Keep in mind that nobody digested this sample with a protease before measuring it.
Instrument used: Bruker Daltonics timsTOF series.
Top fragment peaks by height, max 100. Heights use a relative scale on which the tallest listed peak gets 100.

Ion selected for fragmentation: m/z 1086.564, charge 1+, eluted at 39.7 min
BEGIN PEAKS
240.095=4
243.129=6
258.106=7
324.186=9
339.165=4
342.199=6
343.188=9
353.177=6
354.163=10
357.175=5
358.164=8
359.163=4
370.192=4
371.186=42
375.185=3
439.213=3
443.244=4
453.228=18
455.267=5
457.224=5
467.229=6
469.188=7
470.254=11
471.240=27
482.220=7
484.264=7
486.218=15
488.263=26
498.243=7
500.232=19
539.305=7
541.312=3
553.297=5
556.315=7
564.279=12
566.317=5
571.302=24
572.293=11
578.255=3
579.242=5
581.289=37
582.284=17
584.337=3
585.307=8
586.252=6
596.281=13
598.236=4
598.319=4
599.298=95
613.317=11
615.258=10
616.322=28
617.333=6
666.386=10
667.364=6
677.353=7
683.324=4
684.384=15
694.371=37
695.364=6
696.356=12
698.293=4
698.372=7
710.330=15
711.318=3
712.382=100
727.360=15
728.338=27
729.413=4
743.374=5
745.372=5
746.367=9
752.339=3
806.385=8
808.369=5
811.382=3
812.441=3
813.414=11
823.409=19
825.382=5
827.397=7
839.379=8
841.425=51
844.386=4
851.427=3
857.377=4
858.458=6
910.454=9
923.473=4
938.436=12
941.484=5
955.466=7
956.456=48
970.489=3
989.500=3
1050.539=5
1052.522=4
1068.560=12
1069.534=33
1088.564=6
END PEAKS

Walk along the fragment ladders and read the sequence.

The precursor at m/z 1086.564 with charge 1+ has a neutral mass of 1085.557 Da.

The y series goes from the C-terminus, and its starting value is water plus a proton (19.018):
y 375.185: +356.167 = a gap (residues unknown)
y 488.263: +113.078 = L/I
y 616.322: +128.059 = Q
y 745.372: +129.050 = E
y 858.458: +113.086 = L/I
MH+ - last y ion: 228.11 = maybe D + L/I, or E + V, or M + P; order not shown

b series | from N-terminus | start H+ (1.007):
b 342.199: +341.192 = a gap (residues unknown)
b 471.240: +129.041 = E
b 599.298: +128.058 = Q
b 712.382: +113.084 = L/I
b 841.425: +129.043 = E
b 955.466: +114.041 = N
What remains between the final b ion and the whole peptide (MH+, less water)? 113.09 = L/I

From these steps alone: <228.11>LEQLENL. Read L as L or I.

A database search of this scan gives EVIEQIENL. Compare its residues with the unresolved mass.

228.11 = EV (calculated 228.111)
Whole peptide: calculated 1085.560 Da, measured 1085.557.

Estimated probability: 0.99
Annotation: {"240.10": "internal EQ-H2O", "243.13": "internal IE", "258.11": "internal EQ", "342.20": "b3", "353.18": "internal IEQ-H2O", "357.18": "y3-H2O", "371.19": "internal IEQ", "375.19": "y3", "443.24": "a4", "453.23": "b4-H2O", "470.25": "y4-H2O", "471.24": "b4", "488.26": "y4", "500.23": "internal EQIE", "571.30": "a5", "581.29": "b5-H2O", "582.28": "b5-H2O iso1", "598.32": "y5-H2O", "599.30": "b5", "616.32": "y5", "617.33": "y5 iso1", "684.38": "a6", "694.37": "b6-H2O", "695.36": "b6-NH3", "712.38": "b6", "727.36": "y6-H2O", "728.34": "y6-NH3", "745.37": "y6", "823.41": "b7-H2O", "841.43": "b7", "858.46": "y7", "938.44": "b8-NH3", "955.47": "b8", "1068.56": "p-H2O", "1069.53": "p-NH3"}